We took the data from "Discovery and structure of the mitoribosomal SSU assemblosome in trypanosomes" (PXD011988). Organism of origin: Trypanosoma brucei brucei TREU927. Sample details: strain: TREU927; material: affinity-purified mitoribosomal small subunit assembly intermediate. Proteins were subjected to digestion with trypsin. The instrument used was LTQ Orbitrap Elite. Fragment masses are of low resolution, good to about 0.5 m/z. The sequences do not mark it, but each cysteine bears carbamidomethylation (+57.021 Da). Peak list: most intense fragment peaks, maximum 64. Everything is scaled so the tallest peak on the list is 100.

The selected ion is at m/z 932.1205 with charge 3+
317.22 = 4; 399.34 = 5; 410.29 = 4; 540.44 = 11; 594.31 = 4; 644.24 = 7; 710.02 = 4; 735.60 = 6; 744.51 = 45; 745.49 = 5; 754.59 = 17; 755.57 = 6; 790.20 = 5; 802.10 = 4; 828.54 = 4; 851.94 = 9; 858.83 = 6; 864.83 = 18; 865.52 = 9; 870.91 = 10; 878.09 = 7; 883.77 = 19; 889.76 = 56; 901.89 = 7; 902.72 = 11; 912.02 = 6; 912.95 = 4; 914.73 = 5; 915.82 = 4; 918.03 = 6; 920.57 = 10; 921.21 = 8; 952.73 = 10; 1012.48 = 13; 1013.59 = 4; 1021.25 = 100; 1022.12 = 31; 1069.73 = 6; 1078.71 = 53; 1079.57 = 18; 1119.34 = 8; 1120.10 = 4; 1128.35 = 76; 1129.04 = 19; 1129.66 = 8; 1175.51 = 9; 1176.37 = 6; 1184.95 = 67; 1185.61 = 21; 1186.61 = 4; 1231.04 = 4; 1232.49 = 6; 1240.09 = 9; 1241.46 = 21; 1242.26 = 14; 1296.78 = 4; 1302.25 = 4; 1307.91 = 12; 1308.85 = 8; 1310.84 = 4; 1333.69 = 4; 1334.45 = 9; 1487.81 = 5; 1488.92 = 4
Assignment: KGQIIVDHTTVDAETSRECAHEAAR (99%)
Chemical formula: C114H188N38O42S
Calculated monoisotopic mass: 2793.3464 Da
Error: -2.4 ppm
Cleavages seen: 13 of 24
Protein match: Dehydrogenase-like protein (Tb03.27F10.410, Q57WY0)
Organism: Trypanosoma brucei
Order taken from the database: T10-V11, A13-E22
Annotated peaks:
317.22 y3
1487.81 y13
744.51 y13²⁺
802.10 y14²⁺
901.89 y16²⁺
952.73 y17²⁺
1021.25 y18²⁺
1078.71 y19²⁺
1128.35 y20²⁺
1184.95 y21²⁺
1241.46 y22²⁺
870.91 y23³⁺
1333.69 y24²⁺
889.76 y24³⁺
540.44 b5
1307.91 b12
1310.84 b24²⁺
735.60 y13-H2O²⁺
1069.73 y19-H2O²⁺
410.29 b4-NH3
754.59 b7 or b14²⁺
1308.85 b12+i
1488.92 y13+i